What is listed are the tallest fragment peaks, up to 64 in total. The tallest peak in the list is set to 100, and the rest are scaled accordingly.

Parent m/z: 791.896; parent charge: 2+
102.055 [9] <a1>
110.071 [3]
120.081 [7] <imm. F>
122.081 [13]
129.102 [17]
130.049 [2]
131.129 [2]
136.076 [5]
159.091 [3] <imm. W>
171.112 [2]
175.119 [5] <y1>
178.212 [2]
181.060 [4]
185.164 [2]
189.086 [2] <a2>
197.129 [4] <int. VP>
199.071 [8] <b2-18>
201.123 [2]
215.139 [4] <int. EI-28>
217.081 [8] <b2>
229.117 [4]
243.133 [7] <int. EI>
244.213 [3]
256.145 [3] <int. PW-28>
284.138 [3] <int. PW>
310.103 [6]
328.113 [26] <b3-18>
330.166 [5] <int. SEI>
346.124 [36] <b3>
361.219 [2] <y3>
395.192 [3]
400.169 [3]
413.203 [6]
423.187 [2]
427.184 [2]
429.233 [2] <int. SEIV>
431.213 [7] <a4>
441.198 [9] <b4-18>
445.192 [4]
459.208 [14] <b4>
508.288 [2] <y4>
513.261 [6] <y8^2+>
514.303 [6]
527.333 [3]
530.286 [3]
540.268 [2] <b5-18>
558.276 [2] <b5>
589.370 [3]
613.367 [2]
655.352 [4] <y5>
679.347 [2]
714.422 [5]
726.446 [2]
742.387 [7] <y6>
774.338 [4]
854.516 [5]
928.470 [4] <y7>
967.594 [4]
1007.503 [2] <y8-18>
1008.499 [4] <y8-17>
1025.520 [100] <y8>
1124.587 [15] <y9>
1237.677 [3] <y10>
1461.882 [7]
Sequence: ESEIVPWSFFSVR, almost certain
Modifications: none
Formula: C75H107N17O21
Monoisotopic mass: 1581.7827 Da
Intensity explained: 70%
Precursor neutral mass: 1581.777 Da
Residues whose order the peaks leave open: E1-S2, S11-V12

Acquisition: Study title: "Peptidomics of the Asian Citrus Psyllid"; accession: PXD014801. This sample is of Diaphorina citri origin. The spectra come from peptides that were not subjected to protease digestion. Data acquired on Orbitrap Fusion Lumos.